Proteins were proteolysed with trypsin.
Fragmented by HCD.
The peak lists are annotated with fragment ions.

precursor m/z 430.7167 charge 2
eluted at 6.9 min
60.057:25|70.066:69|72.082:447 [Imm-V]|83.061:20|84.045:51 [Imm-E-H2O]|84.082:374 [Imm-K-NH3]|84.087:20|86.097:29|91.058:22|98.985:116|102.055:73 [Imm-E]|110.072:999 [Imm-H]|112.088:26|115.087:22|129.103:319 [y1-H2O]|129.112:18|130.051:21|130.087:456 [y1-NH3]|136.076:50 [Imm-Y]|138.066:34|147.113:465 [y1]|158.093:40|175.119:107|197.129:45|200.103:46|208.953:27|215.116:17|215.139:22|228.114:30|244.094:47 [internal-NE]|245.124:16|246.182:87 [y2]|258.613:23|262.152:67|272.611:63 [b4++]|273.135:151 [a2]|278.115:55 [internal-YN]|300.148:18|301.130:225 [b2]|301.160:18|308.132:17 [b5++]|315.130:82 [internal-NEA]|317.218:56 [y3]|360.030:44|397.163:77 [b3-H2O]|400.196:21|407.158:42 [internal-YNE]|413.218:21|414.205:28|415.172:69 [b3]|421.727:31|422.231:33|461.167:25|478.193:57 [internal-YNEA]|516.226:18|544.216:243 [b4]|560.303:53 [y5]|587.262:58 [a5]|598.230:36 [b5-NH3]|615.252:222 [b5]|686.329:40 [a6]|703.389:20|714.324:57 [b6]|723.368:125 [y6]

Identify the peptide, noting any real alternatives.
HYNEAVK
Certainty: very high, 99%